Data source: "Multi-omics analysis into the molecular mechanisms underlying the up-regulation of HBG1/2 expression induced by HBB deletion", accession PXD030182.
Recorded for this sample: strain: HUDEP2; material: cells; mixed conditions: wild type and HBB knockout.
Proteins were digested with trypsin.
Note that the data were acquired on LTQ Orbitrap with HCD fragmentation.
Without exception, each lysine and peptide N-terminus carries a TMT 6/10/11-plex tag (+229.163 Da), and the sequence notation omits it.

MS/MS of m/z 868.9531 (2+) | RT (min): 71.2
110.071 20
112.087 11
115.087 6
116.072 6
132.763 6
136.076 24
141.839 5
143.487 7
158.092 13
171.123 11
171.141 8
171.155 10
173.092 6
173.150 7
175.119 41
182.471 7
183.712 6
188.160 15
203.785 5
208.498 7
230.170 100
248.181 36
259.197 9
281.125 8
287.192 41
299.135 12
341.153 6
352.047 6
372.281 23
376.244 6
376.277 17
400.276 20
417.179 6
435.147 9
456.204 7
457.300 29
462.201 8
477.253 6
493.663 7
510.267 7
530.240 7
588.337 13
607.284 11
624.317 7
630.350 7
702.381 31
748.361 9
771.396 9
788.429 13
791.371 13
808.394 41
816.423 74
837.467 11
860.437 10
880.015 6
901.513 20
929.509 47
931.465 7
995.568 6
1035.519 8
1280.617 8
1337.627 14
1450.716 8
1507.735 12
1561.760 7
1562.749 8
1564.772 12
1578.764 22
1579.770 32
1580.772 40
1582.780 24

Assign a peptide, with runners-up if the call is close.
* GLGMNNLPSNYTAR - very strong, 99%

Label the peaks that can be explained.
y1 at 175.119, y4 at 510.267, y5 at 624.317, y7 at 808.394, y9 at 1035.519, y11 at 1280.617, y12 at 1337.627, y13 at 1450.716, b1 at 287.192, b2 at 400.276, b3 at 457.300, b4 at 588.337, b5 at 702.381, b6 at 816.423, b7 at 929.509, y1-NH3 at 158.092, y5-NH3 at 607.284, y7-NH3 at 791.371, a1 at 259.197, a2 at 372.281, a6 at 788.429, a7 at 901.513, precursor-NH3++ at 860.437, internal-TA at 173.092, internal-PSN-H2O at 281.125, internal-PSN at 299.135, internal-PSNY at 462.201, Imm-R-NH3 at 112.087, Imm-Y at 136.076, whole tag at 230.170

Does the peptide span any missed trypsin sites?
None present.